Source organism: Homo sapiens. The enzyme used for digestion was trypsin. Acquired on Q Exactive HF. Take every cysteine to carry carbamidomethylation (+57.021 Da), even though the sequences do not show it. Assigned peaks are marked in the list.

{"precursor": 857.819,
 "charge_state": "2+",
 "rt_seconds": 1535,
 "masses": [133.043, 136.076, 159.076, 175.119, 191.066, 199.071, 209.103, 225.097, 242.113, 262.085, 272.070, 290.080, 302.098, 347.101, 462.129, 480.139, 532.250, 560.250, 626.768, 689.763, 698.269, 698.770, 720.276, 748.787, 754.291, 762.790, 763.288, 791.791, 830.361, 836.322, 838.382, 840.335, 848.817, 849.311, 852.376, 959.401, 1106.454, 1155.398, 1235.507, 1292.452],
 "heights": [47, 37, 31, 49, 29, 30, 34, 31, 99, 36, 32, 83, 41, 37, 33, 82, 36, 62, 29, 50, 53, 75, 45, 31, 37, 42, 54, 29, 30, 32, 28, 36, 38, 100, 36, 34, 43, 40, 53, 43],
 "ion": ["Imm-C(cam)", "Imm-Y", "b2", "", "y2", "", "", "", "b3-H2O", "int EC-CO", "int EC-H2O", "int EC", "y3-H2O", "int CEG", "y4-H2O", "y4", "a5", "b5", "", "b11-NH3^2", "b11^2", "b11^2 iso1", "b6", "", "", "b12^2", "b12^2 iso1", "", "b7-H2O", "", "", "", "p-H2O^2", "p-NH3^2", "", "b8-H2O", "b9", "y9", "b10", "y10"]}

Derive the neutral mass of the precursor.
(m/z − 1.00728) × 2 = 1713.623 Da.

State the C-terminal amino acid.
It is aspartate (D).

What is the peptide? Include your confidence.
GTTYHCKEEECEGD (very high, 99%)

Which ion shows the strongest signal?
Ion: p-NH3^2. m/z: 849.311. Corresponds to the whole peptide after loss of ammonia.

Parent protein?
Late cornified envelope protein 6A (LCE6A, A0A183), residues 67 to 80.